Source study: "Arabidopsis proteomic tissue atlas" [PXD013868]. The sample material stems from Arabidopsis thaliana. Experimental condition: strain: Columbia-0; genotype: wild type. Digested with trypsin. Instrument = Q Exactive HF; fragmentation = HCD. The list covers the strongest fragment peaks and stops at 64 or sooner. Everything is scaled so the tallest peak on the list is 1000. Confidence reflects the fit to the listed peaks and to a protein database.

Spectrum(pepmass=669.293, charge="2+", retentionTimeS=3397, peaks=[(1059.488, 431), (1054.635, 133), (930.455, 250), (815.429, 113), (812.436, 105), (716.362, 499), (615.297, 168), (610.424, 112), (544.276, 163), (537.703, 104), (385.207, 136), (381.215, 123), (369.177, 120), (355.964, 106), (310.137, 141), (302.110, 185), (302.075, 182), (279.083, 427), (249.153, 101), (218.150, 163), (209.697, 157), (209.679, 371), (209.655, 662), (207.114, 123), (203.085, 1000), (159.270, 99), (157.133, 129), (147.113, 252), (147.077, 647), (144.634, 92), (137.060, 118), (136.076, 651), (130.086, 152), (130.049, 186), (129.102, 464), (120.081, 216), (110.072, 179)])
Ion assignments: 147.113 y(1) +K | 218.150 y(2) +A | 381.215 y(3) +Y | 544.276 y(4) +Y | 716.362 y(6) +TA | 815.429 y(7) +V | 930.455 y(8) +D | 279.083 b(2) +M(+15.99)M | 129.102 y(1)-H2O | 130.086 y(1)-NH3 | 136.076 immonium Y
Interpretation: M(+15.99)MEDVTAYYAK, probability 0.50; alternatively MM(+15.99)EDVTAYYAK, probability 0.50
Too few site-determining ions to place the modification firmly.
Source protein: Flavin-containing monooxygenase FMO GS-OX5 (FMOGS-OX5, A8MRX0); Protein's organism: Arabidopsis thaliana; Neutral mass: 1336.571 Da